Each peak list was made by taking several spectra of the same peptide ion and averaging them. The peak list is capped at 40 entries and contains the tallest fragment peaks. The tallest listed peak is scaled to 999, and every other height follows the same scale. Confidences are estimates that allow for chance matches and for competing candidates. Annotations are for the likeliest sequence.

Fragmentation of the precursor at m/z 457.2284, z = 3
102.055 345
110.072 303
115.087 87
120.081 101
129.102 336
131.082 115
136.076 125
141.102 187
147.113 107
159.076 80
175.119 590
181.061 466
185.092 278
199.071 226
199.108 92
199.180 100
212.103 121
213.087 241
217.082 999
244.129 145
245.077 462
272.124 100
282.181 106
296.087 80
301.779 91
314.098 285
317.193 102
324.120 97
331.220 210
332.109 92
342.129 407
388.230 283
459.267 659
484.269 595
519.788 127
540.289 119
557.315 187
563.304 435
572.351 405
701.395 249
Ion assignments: 175.119 = y1 +R, 331.220 = y2 +R, 557.315 = y4 +PE, 484.269 = y8²⁺, 519.788 = y9²⁺ +A, 563.304 = y10²⁺ +S, 245.077 = b2 +DE, 332.109 = b3 +S, 540.289 = y4-NH3, 314.098 = b3-H2O, 217.082 = a2, 131.082 = internal SA-CO, 159.076 = internal SA, 282.181 = internal PAL, 102.055 = immonium E
Candidate peptides:
#1 DESAPALEPERR (very strong)
Mods: none
Formula: C56H92N18O22
Calculated mass: 1368.6634 Da
Share of listed intensity explained: 47%
Residues the ladder does not order: D1-E2, P5-E8, P9-E10

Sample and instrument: Species sampled: Escherichia coli. The experiment used HCD for fragmentation.